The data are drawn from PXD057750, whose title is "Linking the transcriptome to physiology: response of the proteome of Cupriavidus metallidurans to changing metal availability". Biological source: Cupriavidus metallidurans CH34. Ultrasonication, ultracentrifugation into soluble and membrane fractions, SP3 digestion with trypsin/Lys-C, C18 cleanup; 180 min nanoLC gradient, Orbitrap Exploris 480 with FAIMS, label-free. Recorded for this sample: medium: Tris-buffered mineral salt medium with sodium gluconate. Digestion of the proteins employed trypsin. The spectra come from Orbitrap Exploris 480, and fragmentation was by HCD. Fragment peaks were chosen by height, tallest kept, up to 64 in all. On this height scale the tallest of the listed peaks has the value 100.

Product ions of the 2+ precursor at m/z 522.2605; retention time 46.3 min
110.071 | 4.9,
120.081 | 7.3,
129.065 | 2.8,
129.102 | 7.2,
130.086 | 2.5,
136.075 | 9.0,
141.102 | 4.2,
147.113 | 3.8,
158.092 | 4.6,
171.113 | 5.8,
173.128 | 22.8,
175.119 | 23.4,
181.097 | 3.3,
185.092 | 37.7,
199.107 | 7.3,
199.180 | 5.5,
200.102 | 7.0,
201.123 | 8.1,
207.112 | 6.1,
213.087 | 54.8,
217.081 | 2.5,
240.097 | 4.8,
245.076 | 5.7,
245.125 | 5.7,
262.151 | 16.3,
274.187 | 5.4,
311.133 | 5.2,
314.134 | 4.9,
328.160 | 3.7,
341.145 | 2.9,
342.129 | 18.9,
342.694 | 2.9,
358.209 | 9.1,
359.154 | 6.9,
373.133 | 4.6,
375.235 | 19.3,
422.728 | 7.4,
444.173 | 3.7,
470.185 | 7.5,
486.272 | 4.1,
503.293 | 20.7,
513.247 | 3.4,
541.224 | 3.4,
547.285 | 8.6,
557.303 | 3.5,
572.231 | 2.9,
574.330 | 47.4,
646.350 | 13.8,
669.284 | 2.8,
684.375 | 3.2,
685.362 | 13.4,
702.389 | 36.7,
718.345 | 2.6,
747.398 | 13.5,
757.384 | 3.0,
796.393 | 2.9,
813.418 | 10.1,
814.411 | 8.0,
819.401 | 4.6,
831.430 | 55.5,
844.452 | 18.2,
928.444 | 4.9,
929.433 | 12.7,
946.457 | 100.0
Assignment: PDEQAQISR (secure)
Modifications: none
Chemical formula: C42H70N14O17
Calculated monoisotopic mass: 1042.5043 Da
Error: +2.0 ppm
Protein match: Molybdopterin adenylyltransferase (mogA, Q1LK77)
Location: 63-71
Species: Cupriavidus metallidurans
Precursor neutral mass: 1042.506 Da
Termini: one end was not made by the enzyme
Order not fixed by the main ion series: none
Fragment matches: 158.092: y1-NH3 | 173.128: int IS-CO | 175.119: y1 | 185.092: a2 | 200.102: int QA | 201.123: int IS | 213.087: b2 | 217.081: int DE-CO | 245.076: int DE | 245.125: y2-NH3 | 262.151: y2 | 314.134: a3 | 328.160: int QAQ | 342.129: b3 | 342.694: y6-H2O²⁺ | 358.209: y3-NH3 | 373.133: int DEQ | 375.235: y3 | 444.173: int DEQA | 470.185: b4 | 503.293: y4 | 541.224: b5 | 557.303: y5-NH3 | 574.330: y5 | 669.284: b6 | 684.375: y6-H2O | 685.362: y6-NH3 | 702.389: y6 | 813.418: y7-H2O | 814.411: y7-NH3 | 831.430: y7 | 928.444: y8-H2O | 929.433: y8-NH3 | 946.457: y8